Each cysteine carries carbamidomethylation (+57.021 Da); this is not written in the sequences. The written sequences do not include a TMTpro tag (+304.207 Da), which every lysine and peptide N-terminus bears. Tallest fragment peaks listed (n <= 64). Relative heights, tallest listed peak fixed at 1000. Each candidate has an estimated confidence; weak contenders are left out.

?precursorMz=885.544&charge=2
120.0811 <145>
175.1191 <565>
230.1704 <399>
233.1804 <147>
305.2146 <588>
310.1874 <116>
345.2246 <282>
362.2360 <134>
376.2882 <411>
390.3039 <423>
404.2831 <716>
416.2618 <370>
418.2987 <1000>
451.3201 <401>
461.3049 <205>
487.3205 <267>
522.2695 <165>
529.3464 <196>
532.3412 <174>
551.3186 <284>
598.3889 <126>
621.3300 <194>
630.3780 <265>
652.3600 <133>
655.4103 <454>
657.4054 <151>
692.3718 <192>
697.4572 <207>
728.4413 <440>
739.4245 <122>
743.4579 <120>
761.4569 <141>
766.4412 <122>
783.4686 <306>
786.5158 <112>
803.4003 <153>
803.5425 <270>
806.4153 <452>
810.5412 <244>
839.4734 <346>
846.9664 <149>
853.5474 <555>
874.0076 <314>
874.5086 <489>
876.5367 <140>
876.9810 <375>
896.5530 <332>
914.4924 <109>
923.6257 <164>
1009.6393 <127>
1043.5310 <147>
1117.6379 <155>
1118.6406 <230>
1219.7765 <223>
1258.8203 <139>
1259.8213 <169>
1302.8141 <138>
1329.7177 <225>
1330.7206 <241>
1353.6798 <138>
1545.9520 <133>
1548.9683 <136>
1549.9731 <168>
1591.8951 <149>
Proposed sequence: VM(ox)PLIIQGFK
Certainty: confident
Close rivals: -
Calculated monoisotopic mass: 1769.0770 Da; Taxon: Homo sapiens; Neutral mass: 1769.073 Da; Order taken from the database: P3-L4
Annotation:
y1: 451.3201
y2: 598.3889
y3: 655.4103
y4: 783.4686
y5: 896.5530
y6: 1009.6393
y8: 1219.7765
b1: 404.2831
b2: 551.3186
b4: 761.4569
y4-17: 766.4412
y9-64: 1302.8141
b2-64: 487.3205
b4-64: 697.4572
b5-64: 810.5412
b6-64: 923.6257
a1: 376.2882
precursor-64^2+: 853.5474
precursor-18^2+: 876.5367
F immonium: 120.0811
cleaved tag: 305.2146

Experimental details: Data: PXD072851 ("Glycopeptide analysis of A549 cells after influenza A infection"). The sample: organism: Homo sapiens; influenza A virus; strain: A549; material: cells; fraction: F13. The protein sample was treated with trypsin for digestion. The spectra were recorded with HCD fragmentation.